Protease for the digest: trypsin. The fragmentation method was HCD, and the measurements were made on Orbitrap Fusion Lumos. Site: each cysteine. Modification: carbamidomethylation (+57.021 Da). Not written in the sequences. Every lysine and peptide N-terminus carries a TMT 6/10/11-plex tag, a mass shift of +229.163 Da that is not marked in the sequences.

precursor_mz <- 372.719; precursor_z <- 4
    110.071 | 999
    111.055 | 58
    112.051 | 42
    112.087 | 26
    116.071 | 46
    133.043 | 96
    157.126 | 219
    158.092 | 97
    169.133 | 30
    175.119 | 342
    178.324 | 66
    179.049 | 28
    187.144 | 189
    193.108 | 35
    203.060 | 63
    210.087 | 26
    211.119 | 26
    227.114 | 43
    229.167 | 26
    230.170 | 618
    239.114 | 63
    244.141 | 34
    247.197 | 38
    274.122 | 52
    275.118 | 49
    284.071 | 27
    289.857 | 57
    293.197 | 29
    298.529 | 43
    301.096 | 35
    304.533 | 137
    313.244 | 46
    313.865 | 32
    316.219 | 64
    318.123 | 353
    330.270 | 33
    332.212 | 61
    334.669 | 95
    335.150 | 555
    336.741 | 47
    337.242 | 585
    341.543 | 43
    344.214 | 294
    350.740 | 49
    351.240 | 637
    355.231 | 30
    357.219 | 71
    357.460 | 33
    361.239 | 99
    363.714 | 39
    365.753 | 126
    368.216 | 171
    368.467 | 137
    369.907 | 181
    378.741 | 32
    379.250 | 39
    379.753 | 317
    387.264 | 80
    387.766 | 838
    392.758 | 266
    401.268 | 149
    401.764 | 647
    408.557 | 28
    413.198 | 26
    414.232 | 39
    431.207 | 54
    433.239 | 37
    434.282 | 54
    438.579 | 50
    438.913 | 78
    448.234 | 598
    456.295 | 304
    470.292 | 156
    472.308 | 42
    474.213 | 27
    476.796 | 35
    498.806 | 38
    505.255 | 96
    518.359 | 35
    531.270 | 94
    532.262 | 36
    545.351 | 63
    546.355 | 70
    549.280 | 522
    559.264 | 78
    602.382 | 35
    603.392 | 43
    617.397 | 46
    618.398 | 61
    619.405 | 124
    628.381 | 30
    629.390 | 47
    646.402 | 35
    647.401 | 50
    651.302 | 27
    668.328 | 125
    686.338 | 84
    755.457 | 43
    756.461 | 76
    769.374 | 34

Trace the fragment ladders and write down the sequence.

Neutral precursor mass: 1486.847 Da, from m/z 372.719 at charge 4+.

Series: y; read from: C-terminus; start: water plus a proton (19.018):
y1 175.119: +156.101 = R
y2 335.150: +160.031 = C(+57.02)
y3 448.234: +113.084 = L/I
y4 549.280: +101.046 = T
y5 686.338: +137.058 = H
Going from the last y ion to the whole peptide (MH+): 801.52 = an unassigned stretch

Reading, N- to C-terminus: [gap 801.52]HTLCR (unresolved stretches are given as masses). Leu and Ile weigh the same, so both are written L.

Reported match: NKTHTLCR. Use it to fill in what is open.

801.52 Da is [TMT6plex]-NK[TMT6plex]T, whose residues add up to 801.511.
Whole peptide: calculated 1486.844 Da, measured 1486.847.

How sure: very high
Marked peaks: 175.119 y1, 335.150 y2, 448.234 y3, 549.280 y4, 686.338 y5, 344.214 b1, 351.240 b2++, 401.764 b3++, 470.292 b4++, 313.865 b4+++, 158.092 y1-NH3, 318.123 y2-NH3, 431.207 y3-NH3, 531.270 y4-H2O, 668.328 y5-H2O, 334.669 y5-H2O++, 769.374 y6-H2O, 392.758 b3-H2O++, 316.219 a1, 368.216 p-H2O++++, 211.119 internal-TH-CO, 239.114 internal-TH, 274.122 internal-LC, 110.071 imm. H, 112.087 imm. R-NH3, 133.043 imm. C(cam), 230.170 intact tag, 368.467 p-H2O++++ iso1